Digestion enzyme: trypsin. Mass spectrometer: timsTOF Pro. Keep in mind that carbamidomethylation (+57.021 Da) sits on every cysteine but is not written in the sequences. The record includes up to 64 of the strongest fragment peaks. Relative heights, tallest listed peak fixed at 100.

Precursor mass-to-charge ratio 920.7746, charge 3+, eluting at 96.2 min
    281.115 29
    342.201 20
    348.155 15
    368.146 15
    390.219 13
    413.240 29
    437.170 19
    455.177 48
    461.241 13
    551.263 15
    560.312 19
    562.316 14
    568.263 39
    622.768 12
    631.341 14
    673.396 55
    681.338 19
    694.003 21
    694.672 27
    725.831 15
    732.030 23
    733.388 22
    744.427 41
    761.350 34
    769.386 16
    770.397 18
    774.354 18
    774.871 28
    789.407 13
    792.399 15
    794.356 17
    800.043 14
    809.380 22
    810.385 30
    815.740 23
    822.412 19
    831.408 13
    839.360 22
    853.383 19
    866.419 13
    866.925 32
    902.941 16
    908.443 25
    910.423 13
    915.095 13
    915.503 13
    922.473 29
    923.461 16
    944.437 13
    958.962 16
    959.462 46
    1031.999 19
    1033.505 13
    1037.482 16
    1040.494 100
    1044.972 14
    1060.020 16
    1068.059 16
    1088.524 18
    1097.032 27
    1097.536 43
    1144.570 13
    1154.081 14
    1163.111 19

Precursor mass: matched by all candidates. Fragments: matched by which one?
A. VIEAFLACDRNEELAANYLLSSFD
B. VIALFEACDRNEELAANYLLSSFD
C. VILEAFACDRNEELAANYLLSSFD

Answer: A, VIEAFLACDRNEELAANYLLSSFD.

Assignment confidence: very high, 99%
Peak assignments: {"y2": 281.115, "y3": 368.146, "y4": 455.177, "y5": 568.263, "y6": 681.338, "b3": 342.201, "b4": 413.240, "b5": 560.312, "b6": 673.396, "b7": 744.427, "b13²⁺": 774.354, "b15²⁺": 866.419, "b17²⁺": 958.962, "b18²⁺": 1040.494, "b19²⁺": 1097.032, "y4-H2O": 437.170, "b18-NH3²⁺": 1031.999, "b19-NH3²⁺": 1088.524, "b20-H2O²⁺": 1144.570, "p-NH3³⁺": 915.095, "int(EAF)": 348.155, "int(IEAF)": 461.241, "b19²⁺+i": 1097.536}